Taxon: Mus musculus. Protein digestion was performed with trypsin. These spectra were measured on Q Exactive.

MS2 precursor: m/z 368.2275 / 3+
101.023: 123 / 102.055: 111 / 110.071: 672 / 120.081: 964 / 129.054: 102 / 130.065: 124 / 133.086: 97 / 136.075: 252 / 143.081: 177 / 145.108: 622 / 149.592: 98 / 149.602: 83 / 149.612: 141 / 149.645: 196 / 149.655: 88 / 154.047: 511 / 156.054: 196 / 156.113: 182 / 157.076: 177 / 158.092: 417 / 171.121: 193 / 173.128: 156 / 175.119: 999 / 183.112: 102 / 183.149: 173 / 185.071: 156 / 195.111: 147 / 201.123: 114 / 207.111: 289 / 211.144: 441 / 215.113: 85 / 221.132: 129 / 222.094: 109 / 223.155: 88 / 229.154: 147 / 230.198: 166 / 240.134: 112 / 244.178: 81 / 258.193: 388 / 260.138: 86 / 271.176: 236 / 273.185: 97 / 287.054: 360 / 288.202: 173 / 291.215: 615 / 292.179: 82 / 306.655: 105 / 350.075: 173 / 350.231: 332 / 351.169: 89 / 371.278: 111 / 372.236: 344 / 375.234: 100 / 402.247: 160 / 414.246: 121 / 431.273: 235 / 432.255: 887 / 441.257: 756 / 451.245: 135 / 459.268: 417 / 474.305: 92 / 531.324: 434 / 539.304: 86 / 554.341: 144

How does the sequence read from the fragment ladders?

Precursor m/z 368.2275 at 3+ works out to 1101.661 Da neutral mass.

y series, read from the C-terminus, starting from water plus a proton (19.018):
y1 175.119: +156.101 = R
y2 288.202: +113.083 = L/I
y3 375.234: +87.032 = S
y4 432.255: +57.021 = G
y5 531.324: +99.069 = V
Difference between MH+ and the last y ion: 571.34 = an unassigned stretch

b series read N-terminus first; origin at a proton (1.007):
b1 258.193: +257.186 = L/I with the terminal +144.10
b2 372.236: +114.043 = N
b3 459.268: +87.032 = S

Joining the ladders at b 459.268 and y 531.324: 113.08 = L/I

This spectrum was matched to [iTRAQ4plex]-LNSLVGSLR, which has a computed mass of 1101.663 Da. The mass differences alone cannot distinguish L from I.

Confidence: 99%
Fragment matches:
145.11 tag ion
158.09 y1-NH3+
175.12 y1+
230.20 a1+
258.19 b1+
271.18 y2-NH3+
288.20 y2+
372.24 b2+
375.23 y3+
414.25 y4-H2O+
431.27 a3+
432.26 y4+
441.26 b3-H2O+
459.27 b3+
531.32 y5+
554.34 b4-H2O+